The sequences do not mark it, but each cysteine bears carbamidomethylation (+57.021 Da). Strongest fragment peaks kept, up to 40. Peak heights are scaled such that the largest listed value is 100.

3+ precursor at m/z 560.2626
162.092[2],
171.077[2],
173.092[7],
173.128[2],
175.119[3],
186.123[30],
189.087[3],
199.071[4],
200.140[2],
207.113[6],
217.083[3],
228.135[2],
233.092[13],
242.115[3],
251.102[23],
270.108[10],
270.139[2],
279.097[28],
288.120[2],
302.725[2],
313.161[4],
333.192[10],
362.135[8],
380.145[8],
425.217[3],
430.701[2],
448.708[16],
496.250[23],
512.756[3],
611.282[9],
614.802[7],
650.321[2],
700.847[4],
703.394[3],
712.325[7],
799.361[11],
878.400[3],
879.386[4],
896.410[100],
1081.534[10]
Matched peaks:
y1 +R	175.119
y3 +YS	425.217
y4 +A	496.250
y5 +D	611.282
y6 +T	712.325
y7 +S	799.361
y8 +P	896.410
y8²⁺	448.708
y9²⁺ +K	512.756
y10 +G	1081.534
y11²⁺ +F	614.802
y12²⁺ +A	650.321
y13²⁺ +T	700.847
b2 +YD	279.097
b3 +T	380.145
y8-H2O	878.400
y8-NH3	879.386
b3-H2O	362.135
a2	251.102
int ST-H2O	171.077
int TA	173.092
int GK	186.123
int ST	189.087
int DT-H2O	199.071
int DT	217.083
int DTA-H2O	270.108
int DTA	288.120
int FGK	333.192
Peptide: YDTAFGKPSTDAYSR
Confidence in the match: 99%
Alternative assignments: none
Modified residues: none; Monoisotopic mass: 1677.7635 Da; Error: +1.5 ppm; Intensity explained: 89%; Residues the ladder does not order: Y1-D2, Y13-S14

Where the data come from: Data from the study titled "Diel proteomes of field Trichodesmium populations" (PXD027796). The sample: organism: Trichodesmium; material: colonies of mixed morphology; setting: open ocean surface, subtropical Atlantic; extract: SDS protein extract, tryptic digest. Peptides were produced with trypsin as the protease. Mass spectrometer used: Q Exactive HF.